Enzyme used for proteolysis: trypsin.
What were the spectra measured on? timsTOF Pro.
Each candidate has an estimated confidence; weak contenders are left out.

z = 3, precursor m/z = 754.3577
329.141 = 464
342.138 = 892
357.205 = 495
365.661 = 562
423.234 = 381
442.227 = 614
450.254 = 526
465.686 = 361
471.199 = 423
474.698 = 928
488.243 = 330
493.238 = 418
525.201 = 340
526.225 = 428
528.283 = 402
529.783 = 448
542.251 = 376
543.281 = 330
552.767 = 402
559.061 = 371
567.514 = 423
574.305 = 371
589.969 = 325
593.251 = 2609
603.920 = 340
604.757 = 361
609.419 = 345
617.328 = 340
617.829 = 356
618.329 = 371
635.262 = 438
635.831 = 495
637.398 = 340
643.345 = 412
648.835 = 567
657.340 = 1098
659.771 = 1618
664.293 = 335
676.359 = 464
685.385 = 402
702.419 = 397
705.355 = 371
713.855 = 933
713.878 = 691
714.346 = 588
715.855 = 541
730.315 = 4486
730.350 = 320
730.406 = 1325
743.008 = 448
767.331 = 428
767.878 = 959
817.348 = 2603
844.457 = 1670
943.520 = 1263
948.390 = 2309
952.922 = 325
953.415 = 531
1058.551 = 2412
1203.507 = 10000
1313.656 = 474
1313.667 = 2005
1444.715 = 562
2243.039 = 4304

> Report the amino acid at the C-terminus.
Glutamate, written E.

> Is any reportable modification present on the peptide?
No, none.

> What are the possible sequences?
KLDPYLNVDPGTMSPYQHGE
Chance of being right: 99%
Runners-up: -

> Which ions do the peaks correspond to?
y11 = 1203.507, y6 = 730.315, y11-18^2 = 593.251, y7 = 817.348, b9 = 1058.551, y8 = 948.390, b12 = 1313.667, b7 = 844.457, y12^2 = 659.771, b6 = 730.406, b8 = 943.520, b12^2 = 657.340, b13-18^2 = 713.855, y8^2 = 474.698, y3 = 342.138, internal-LNVD = 442.227, b13-17^2 = 714.346, y6^2 = 365.661, b13 = 1444.715, y17^2 13C = 953.415, b9^2 = 529.783, a6 = 702.419, b5 = 617.328, y17^2 = 952.922

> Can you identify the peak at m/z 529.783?
The ion observed at m/z 529.783 is b9^2. It represents the first 9 residues (KLDPYLNVD), charge 2+.